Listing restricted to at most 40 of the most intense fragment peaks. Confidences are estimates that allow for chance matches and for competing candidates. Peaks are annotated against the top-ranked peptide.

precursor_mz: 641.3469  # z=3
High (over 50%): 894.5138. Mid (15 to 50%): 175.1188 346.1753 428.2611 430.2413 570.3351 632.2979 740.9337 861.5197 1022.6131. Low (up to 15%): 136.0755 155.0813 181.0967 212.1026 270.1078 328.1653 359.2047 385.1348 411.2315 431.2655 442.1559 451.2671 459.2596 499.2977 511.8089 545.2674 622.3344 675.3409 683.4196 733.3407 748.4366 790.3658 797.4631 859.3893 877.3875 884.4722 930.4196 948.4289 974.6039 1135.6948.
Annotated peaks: y1 175.1188 | y4 428.2611 | y5 499.2977 | y6 570.3351 | y7 683.4196 | y8 797.4631 | y9 894.5138 | y10 1022.6131 | y10^2+ 511.8089 | y11 1135.6948 | y14^2+ 740.9337 | y17^2+ 884.4722 | y18^3+ 622.3344 | b2 155.0813 | b3 270.1078 | b5 442.1559 | y4-17 411.2315 | int PN 212.1026 | int PTF-18 328.1653 | int PTF 346.1753 | int PN(deam)GD 385.1348 | int PTFL 459.2596
Best match: GPN(deam)GDPTFLKPNIAAPGVR (highly likely, 90%)
Error: +6.8 ppm; Intensity explained: 64%; Bonds covered: 13 of 18; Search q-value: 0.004; Neutral mass: 1921.019 Da

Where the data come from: Recorded for this sample: organism: marine metagenome; material: seawater viral concentrate; extract: exoproteins 10 kDa to 0.2 µm, TCA/acetone precipitated. enzyme=trypsin. Measured on Q Exactive (HCD).